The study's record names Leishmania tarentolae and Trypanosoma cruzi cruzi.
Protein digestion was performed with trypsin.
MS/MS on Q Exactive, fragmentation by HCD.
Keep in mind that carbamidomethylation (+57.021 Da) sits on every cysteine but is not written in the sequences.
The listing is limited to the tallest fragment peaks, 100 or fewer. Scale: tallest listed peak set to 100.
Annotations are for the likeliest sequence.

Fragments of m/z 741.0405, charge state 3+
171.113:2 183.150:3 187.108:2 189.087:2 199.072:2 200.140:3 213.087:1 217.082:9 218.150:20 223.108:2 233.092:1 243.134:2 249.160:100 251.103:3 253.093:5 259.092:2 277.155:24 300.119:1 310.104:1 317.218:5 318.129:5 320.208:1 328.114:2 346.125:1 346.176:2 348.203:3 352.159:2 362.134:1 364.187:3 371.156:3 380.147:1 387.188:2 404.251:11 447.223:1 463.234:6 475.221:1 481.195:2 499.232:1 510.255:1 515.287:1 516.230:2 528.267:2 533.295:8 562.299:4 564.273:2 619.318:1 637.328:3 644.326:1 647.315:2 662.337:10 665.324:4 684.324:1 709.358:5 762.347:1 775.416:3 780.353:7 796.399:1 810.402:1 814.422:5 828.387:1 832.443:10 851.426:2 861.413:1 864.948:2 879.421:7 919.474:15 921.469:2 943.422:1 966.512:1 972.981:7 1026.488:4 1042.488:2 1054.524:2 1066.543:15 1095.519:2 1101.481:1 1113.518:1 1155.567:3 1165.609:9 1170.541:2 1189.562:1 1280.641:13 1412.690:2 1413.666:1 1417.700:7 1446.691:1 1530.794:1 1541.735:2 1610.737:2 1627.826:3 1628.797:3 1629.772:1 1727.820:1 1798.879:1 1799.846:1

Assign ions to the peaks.
ion	m/z
a2	249.160
b2	277.155
y2	218.150
y10	1066.543
y9	919.474
y12	1280.641
y4	404.251
y8	832.443
y6	662.337
y11	1165.609
internal SE	217.082
y5	533.295
y13	1417.700
y18^2	972.981
internal PLHD	463.234
y3	317.218
y13^2	709.358
internal SET	318.129
internal HD	253.093
y15^2	814.422
internal PLHDV	562.299
internal PLH	348.203
b3	364.187
internal YS	251.103
y15	1627.826
b10	1155.567
y7	775.416
y2-H2O	200.140
y16^2	864.948
b3-H2O	346.176
internal YS-CO	223.108
internal EES-H2O	328.114
internal HDV	352.159
internal EE	259.092
internal SE-CO	189.087
internal GL	171.113
internal SE-H2O	199.072
internal SV	187.108
internal SGLE	387.188
internal LE	243.134
internal YSET	481.195
y6-H2O	644.326
internal SET-H2O	300.119
y14	1530.794
internal EES	346.125
internal YSE	380.147
b13	1446.691
internal YSE-H2O	362.134
b4-H2O	475.221
internal HDVF	499.232
b16-H2O	1799.846
internal YS-H2O	233.092
y5-H2O	515.287

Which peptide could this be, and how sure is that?
LYSETPLHDVFSGLEESVAK
Probability correct: 99%

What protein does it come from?
Uncharacterized protein (LtaPh_2209500, A0A640KGX4, Leishmania tarentolae), residues 441 to 460.

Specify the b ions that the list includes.
b2, b3, b10 and b13.

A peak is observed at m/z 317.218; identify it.
m/z 317.218 corresponds to y3, i.e. the last 3 residues (VAK), charge 1+.